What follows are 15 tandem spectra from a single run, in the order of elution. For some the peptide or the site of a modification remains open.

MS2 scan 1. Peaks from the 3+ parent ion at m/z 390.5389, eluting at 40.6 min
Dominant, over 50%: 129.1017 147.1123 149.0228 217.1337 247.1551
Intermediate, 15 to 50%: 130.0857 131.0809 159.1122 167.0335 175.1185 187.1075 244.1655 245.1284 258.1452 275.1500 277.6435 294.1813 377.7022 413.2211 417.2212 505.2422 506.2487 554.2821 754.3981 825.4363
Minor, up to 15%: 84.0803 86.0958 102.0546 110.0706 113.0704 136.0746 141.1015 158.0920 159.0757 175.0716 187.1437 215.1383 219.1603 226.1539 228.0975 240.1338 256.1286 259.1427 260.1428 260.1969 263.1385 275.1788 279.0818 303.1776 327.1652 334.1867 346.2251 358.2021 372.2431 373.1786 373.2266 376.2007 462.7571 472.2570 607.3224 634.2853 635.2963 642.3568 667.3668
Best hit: ASSVASIHNQR
How sure: secure
Mods: none
Calculated monoisotopic mass: 1168.5949 Da
Mass error: -0.0 ppm
Explained intensity: 31%
Bond coverage: 9 of 10
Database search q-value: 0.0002
Fragment matches: 175.1185 y1; 303.1776 y2; 417.2212 y3; 554.2821 y4; 277.6435 y4^2; 667.3668 y5; 334.1867 y5^2; 754.3981 y6; 377.7022 y6^2; 825.4363 y7; 413.2211 y7^2; 462.7571 y8^2; 159.0757 b2; 158.0920 y1-NH3; 228.0975 b3-H2O; 327.1652 b4-H2O; 131.0809 a2; 240.1338 internal SVA-H2O; 258.1452 internal SVA; 86.0958 L/I immonium; 110.0706 H immonium

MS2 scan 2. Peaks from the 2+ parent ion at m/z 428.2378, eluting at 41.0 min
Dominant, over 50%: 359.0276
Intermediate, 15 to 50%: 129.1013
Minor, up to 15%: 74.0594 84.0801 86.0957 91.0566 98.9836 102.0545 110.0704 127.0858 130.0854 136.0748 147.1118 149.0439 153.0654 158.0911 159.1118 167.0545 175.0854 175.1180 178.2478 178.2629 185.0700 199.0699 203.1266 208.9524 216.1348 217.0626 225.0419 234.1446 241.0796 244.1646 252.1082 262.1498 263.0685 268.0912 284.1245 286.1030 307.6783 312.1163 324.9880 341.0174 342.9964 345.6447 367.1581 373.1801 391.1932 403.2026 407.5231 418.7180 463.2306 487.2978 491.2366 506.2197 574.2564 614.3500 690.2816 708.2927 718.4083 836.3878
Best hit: HNAVSLSK
How sure: probable
Mods: none
Calculated monoisotopic mass: 854.4610 Da
Mass error: +0.0 ppm
Explained intensity: 15%
Bond coverage: 4 of 7
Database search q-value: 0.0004
Fragment matches: 147.1118 y1; 234.1446 y2; 718.4083 y7; 252.1082 b2; 129.1013 y1-H2O; 130.0854 y1-NH3; 216.1348 y2-H2O; 491.2366 b5-H2O; 84.0801 K-NH3 immonium; 86.0957 L/I immonium; 110.0704 H immonium

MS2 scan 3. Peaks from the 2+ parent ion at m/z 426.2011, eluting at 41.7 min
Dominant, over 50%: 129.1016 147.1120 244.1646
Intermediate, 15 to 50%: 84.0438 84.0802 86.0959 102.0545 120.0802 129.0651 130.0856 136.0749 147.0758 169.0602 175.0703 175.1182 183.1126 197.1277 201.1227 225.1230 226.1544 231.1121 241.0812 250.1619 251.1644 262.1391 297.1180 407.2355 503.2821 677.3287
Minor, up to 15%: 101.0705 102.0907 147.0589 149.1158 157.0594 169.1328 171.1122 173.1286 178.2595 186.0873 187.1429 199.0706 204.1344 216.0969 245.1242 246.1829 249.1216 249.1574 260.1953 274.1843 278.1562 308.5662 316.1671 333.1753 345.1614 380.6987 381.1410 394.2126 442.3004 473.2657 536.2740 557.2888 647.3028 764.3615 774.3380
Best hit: SSC[+71.0371]GLADK
How sure: probable
Fragment matches: 147.1120 y1; 262.1391 y2; 333.1753 y3; 503.2821 y5; 677.3287 y6; 764.3615 y7; 175.0703 b2; 129.1016 y1-H2O; 130.0856 y1-NH3; 157.0594 b2-H2O; 147.0758 a2; 84.0802 K-NH3 immonium; 86.0959 L/I immonium

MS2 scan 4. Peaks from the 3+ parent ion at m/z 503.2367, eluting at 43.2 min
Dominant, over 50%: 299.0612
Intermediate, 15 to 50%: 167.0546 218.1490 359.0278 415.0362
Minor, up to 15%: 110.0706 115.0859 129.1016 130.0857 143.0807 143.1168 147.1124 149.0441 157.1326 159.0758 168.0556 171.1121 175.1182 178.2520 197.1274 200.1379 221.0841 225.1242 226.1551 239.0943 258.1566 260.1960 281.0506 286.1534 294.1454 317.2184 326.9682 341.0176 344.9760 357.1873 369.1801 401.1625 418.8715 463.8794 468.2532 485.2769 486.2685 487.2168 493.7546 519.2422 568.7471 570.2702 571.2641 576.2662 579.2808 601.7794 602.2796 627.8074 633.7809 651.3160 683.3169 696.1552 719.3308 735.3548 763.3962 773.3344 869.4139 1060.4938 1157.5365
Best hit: AAVDNSHDKTM[Oxidation]FR
How sure: probable
Mods: oxidation on M11
Calculated monoisotopic mass: 1506.6885 Da
Mass error: -0.2 ppm
Explained intensity: 11%
Bond coverage: 6 of 12
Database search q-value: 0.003
Fragment matches: 175.1182 y1; 570.2702 y4; 519.2422 y8^2; 576.2662 y9^2; 633.7809 y10^2; 683.3169 y11^2; 143.0807 b2; 601.7794 y10-CH4SO^2; 651.3160 y11-CH4SO^2; 115.0859 a2; 110.0706 H immonium; 602.2796 y10-CH4SO^2 13C

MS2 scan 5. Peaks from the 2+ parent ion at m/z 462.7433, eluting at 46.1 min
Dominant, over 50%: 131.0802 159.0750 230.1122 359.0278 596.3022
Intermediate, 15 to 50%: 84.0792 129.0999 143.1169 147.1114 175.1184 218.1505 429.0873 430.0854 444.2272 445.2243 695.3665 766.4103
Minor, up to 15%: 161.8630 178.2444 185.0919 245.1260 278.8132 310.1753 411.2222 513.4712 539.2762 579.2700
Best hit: SAAVGGATYK
How sure: secure
Mods: none
Calculated monoisotopic mass: 923.4712 Da
Mass error: +0.9 ppm
Explained intensity: 58%
Bond coverage: 7 of 9
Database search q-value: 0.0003
Fragment matches: 147.1114 y1; 310.1753 y2; 411.2222 y3; 539.2762 y5; 596.3022 y6; 695.3665 y7; 766.4103 y8; 159.0750 b2; 230.1122 b3; 129.0999 y1-H2O; 579.2700 y6-NH3; 131.0802 a2; 84.0792 K-NH3 immonium

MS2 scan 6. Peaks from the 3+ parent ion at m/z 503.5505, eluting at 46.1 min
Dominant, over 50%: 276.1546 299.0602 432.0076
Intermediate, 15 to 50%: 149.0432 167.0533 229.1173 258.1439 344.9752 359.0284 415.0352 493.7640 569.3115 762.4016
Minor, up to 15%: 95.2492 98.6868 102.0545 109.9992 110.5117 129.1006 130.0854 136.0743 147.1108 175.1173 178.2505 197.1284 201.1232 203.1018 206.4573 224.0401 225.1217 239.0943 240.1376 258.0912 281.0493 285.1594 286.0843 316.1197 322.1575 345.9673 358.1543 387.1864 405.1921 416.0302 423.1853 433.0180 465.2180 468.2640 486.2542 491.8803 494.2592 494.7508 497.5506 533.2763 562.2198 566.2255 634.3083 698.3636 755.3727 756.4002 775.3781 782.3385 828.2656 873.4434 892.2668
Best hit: QC[+71.0371]YNC[+71.0371]GETGHVR
How sure: probable
Fragment matches: 175.1173 y1; 468.2640 y4; 569.3115 y5; 285.1594 y5^2; 755.3727 y7; 465.2180 y8^2; 276.1546 y5-H2O^2; 286.0843 b2-NH3; 497.5506 prec-H2O^3; 102.0545 E immonium; 136.0743 Y immonium

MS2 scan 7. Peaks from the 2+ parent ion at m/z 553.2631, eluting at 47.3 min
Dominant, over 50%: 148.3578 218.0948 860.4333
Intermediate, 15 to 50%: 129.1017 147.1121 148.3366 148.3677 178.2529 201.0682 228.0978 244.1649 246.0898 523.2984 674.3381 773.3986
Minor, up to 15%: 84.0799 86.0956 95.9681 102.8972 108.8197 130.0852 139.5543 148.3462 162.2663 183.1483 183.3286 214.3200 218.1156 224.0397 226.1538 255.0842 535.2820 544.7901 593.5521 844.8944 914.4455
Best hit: AC[+71.0371]SVEETAPK
How sure: probable
Fragment matches: 147.1121 y1; 244.1649 y2; 674.3381 y6; 773.3986 y7; 860.4333 y8; 246.0898 b2; 129.1017 y1-H2O; 130.0852 y1-NH3; 226.1538 y2-H2O; 218.0948 a2; 84.0799 K-NH3 immonium

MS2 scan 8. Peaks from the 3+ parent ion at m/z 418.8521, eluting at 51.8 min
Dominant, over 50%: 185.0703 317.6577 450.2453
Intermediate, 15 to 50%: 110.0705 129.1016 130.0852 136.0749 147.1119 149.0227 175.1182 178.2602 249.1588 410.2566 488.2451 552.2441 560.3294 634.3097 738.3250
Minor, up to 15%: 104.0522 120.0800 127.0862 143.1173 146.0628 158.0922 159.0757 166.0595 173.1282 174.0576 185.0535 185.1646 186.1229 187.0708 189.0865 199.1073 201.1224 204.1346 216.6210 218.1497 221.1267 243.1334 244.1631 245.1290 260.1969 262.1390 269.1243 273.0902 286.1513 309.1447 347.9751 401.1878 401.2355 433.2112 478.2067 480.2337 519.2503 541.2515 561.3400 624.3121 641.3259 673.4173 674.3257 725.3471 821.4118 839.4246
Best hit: [Acetyl]-MDTSHEIHDK
How sure: probable
Mods: acetylation on the N-terminus
Calculated monoisotopic mass: 1253.5347 Da
Mass error: -0.1 ppm
Explained intensity: 17%
Bond coverage: 5 of 9
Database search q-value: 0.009
Fragment matches: 147.1119 y1; 262.1390 y2; 641.3259 y5; 433.2112 y7^2; 541.2515 y9^2; 174.0576 b1; 129.1016 y1-H2O; 130.0852 y1-NH3; 146.0628 a1; 104.0522 M immonium; 110.0705 H immonium

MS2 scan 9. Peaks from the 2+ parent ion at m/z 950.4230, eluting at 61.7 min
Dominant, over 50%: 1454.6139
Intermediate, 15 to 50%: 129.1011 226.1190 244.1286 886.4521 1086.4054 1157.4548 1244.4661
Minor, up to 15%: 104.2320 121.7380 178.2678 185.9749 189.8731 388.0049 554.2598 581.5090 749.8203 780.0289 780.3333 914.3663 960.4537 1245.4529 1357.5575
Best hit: TTDKPLSAGDMNDEYSR
How sure: probable
Mods: none
Calculated monoisotopic mass: 1898.8316 Da
Mass error: -0.1 ppm
Explained intensity: 55%
Bond coverage: 7 of 16
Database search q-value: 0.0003
Fragment matches: 554.2598 y4; 914.3663 y7; 1086.4054 y9; 1157.4548 y10; 1244.4661 y11; 1357.5575 y12; 1454.6139 y13; 244.1286 internal DK

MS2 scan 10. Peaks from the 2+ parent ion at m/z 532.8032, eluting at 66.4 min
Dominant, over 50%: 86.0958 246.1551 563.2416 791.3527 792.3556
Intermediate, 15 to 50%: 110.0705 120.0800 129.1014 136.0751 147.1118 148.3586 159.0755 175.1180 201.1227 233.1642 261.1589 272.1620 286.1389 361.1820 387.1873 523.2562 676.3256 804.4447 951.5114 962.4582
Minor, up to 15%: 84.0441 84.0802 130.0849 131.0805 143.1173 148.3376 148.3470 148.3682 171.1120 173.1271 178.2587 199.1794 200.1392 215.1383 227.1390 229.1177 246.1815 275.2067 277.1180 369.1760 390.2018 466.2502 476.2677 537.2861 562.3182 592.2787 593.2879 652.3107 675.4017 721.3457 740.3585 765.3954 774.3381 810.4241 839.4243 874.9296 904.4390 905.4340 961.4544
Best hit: LFEISAEKK
How sure: secure
Mods: none
Calculated monoisotopic mass: 1063.5914 Da
Mass error: +0.5 ppm
Explained intensity: 29%
Bond coverage: 6 of 8
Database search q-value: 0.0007
Fragment matches: 147.1118 y1; 275.2067 y2; 562.3182 y5; 675.4017 y6; 804.4447 y7; 951.5114 y8; 261.1589 b2; 390.2018 b3; 129.1014 y1-H2O; 130.0849 y1-NH3; 233.1642 a2; 272.1620 internal ISA; 84.0441 E-H2O immonium; 84.0802 K-NH3 immonium; 86.0958 L/I immonium; 120.0800 F immonium

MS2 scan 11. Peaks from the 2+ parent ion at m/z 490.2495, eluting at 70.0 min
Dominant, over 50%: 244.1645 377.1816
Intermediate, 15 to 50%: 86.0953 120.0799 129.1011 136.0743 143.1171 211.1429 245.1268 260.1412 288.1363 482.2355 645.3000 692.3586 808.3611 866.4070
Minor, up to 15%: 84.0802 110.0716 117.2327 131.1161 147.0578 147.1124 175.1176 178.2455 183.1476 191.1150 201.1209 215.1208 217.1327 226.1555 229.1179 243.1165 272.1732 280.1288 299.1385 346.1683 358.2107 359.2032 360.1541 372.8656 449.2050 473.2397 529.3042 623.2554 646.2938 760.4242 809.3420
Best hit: LC[+71.0371]YGLDPK
How sure: probable
Fragment matches: 147.1124 y1; 244.1645 y2; 692.3586 y6; 866.4070 y7; 288.1363 b2; 129.1011 y1-H2O; 226.1555 y2-H2O; 260.1412 a2; 449.2050 internal YGLD; 84.0802 K-NH3 immonium; 86.0953 L/I immonium; 136.0743 Y immonium

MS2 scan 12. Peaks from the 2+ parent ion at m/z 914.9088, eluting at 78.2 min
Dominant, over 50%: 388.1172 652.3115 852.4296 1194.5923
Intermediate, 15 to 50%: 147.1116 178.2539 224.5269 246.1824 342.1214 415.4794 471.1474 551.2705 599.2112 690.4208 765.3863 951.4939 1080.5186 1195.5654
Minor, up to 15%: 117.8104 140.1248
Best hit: EEM[+15.9949]TQNEVSITC[+71.0371]MVK
How sure: probable
Fragment matches: 147.1116 y1; 246.1824 y2; 551.2705 y4; 652.3115 y5; 765.3863 y6; 852.4296 y7; 951.4939 y8; 1194.5923 y10; 388.1172 b3-H2O

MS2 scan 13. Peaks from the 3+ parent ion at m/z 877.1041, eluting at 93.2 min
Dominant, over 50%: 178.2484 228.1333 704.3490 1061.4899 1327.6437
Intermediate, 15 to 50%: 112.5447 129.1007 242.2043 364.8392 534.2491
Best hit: INLQGEDASLGQTQLDELGINSGEK
How sure: uncertain
Fragment matches: 534.2491 y5; 704.3490 y7; 228.1333 b2; 1327.6437 b13; 129.1007 y1-H2O

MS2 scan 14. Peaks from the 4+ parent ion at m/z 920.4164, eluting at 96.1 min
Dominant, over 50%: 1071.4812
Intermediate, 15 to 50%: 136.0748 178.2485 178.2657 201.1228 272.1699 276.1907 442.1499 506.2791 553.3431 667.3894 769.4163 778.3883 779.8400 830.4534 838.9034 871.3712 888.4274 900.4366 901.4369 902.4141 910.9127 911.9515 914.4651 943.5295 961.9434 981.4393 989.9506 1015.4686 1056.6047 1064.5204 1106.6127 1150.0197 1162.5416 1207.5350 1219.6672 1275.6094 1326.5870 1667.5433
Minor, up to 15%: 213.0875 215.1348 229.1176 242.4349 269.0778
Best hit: LSENEAMIYTNDGVYGNMNC[+71.0371]ILFDHQEPHPR
How sure: probable
Fragment matches: 272.1699 y2; 506.2791 y4; 900.4366 y7; 1015.4686 y8; 1162.5416 y9; 1275.6094 y10; 838.9034 y13^2; 989.9506 y16^2; 1071.4812 y17^2; 201.1228 b2; 888.4274 b8; 981.4393 y16-NH3^2; 871.3712 b8-NH3; 136.0748 Y immonium; 901.4369 y7 13C

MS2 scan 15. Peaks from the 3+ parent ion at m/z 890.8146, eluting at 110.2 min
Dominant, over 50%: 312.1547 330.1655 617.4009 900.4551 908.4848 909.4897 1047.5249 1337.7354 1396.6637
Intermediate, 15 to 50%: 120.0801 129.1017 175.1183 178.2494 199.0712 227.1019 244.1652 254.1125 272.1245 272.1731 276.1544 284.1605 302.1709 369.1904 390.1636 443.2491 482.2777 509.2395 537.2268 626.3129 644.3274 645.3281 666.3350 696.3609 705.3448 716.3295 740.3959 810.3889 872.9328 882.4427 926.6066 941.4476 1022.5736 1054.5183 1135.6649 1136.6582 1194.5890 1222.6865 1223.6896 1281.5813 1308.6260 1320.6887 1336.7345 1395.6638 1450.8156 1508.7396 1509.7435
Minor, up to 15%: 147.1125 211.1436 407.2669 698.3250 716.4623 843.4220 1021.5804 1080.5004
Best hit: IWSIINQPNFNSENSPLVPIFLK
How sure: probable
Mods: none
Calculated monoisotopic mass: 2669.4217 Da
Mass error: +0.1 ppm
Explained intensity: 16%
Bond coverage: 6 of 22
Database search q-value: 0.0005
Fragment matches: 147.1125 y1; 407.2669 y3; 617.4009 y5; 716.4623 y6; 926.6066 y8; 908.4848 y16^2; 129.1017 y1-H2O; 369.1904 b3-H2O; 482.2777 b4-H2O; 272.1731 a2; 120.0801 F immonium

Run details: Yeast (Saccharomyces cerevisiae) strains expressing HA-tagged Tom40 or a Tom40-18 variant were compared with a pdr5-deletion strain carrying the empty p426-ADH vector, four replicates each. The design likely probes proteins associated with the mitochondrial outer membrane translocase Tom40. Conditions of this sample: organism: Saccharomyces cerevisiae. The enzyme used for digestion was trypsin. The data were collected using HCD fragmentation.